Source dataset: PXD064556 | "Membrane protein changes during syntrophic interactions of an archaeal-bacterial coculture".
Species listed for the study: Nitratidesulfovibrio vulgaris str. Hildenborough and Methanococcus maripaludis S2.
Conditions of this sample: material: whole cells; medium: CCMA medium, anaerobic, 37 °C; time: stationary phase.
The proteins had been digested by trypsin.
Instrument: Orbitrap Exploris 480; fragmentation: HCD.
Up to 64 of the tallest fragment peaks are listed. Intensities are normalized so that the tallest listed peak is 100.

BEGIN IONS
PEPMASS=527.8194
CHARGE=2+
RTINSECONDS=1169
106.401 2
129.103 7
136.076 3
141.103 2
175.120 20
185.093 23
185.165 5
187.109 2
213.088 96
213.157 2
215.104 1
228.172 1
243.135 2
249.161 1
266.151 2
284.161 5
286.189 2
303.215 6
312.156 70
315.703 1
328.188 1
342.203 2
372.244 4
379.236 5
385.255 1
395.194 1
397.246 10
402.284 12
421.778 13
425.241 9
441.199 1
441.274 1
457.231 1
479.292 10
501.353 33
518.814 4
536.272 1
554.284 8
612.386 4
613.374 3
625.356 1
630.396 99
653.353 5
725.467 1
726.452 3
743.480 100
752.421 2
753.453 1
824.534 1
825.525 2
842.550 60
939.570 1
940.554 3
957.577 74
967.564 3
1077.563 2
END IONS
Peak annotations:
y(1) 175.120
a(2) 185.093
int(DV-28) 187.109
b(2) 213.088
int(DV) 215.104
int(VK) 228.172
int(IE) 243.135
a(3) 284.161
y(2)-17 286.189
y(2) 303.215
b(3) 312.156
y(5)(2+) 315.703
int(DVI) 328.188
int(VIE) 342.203
y(6)(2+) 372.244
y(3)-17 385.255
a(4) 397.246
y(3) 402.284
y(7)(2+) 421.778
b(4) 425.241
int(VIEV) 441.274
int(DVIE) 457.231
y(8)(2+) 479.292
y(4) 501.353
precursor-18(2+) 518.814
b(5)-18 536.272
b(5) 554.284
y(5)-18 612.386
y(5)-17 613.374
a(6) 625.356
y(5) 630.396
b(6) 653.353
y(6)-18 725.467
y(6)-17 726.452
y(6) 743.480
b(7) 752.421
y(7)-18 824.534
y(7)-17 825.525
y(7) 842.550
y(8)-18 939.570
y(8)-17 940.554
y(8) 957.577
Proposed peptide: PDVIEVVKR (firm, 99%)
Modified residues: none
Calculated monoisotopic mass: 1053.6182 Da
Precursor mass error: +5.7 ppm
Intensity explained: 95%
Backbone bonds with an ion: 8 of 8
Organism: Methanococcus maripaludis
Precursor neutral mass: 1053.624 Da
Peptide ends: one end was not made by the enzyme
Residues whose order the peaks leave open: none